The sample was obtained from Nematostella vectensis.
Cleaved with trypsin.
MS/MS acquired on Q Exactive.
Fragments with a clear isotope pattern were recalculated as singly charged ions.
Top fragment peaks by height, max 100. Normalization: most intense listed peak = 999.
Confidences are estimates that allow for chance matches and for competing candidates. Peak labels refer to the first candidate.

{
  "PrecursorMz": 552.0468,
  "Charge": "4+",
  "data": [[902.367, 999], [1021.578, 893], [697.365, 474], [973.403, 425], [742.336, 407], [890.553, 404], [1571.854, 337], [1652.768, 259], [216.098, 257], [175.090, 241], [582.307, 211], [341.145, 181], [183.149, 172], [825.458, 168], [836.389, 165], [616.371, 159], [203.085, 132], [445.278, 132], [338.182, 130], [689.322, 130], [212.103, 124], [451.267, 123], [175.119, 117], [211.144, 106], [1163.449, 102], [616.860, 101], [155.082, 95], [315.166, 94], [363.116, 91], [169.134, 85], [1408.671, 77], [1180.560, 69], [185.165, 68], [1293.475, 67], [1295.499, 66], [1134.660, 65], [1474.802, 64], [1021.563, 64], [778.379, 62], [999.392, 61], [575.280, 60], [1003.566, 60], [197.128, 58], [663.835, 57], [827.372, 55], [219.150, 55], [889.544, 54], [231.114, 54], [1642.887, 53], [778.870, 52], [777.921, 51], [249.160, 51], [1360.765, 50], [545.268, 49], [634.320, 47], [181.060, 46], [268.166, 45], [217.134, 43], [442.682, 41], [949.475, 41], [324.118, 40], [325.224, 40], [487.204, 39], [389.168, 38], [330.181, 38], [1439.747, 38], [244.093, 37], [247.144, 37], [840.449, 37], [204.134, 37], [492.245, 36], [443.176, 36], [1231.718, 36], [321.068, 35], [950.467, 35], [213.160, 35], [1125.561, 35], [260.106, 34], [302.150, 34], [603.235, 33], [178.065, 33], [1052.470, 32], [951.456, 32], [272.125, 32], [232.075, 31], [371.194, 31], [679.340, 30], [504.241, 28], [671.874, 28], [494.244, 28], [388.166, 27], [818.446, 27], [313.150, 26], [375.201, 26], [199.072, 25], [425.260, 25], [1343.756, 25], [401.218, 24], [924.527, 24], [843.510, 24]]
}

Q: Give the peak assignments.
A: 204.13 -> y2 +GK, 697.37 -> y7, 825.46 -> y8 +K, 924.53 -> y9 +V, 1021.58 -> y10 +P, 1134.66 -> y11 +L, 1231.72 -> y12 +P, 1360.77 -> y13 +E, 1474.80 -> y14 +N, 1571.85 -> y15 +P, 1642.89 -> y16 +A, 216.10 -> b2 +SQ, 315.17 -> b3 +V, 634.32 -> b6 +FTA, 1003.57 -> y10-H2O, 671.87 -> y13-H2O++, 777.92 -> y15-NH3++, 199.07 -> b2-NH3, 545.27 -> b5-H2O, 325.22 -> int PVK, 341.15 -> int PNE, 375.20 -> int QVF

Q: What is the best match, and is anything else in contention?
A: SQVFTAPNEPLPVKPSTAHGK
Estimated confidence: 0.99

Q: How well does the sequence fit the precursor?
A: Error in ppm: -0.4 (calculated m/z 552.0470).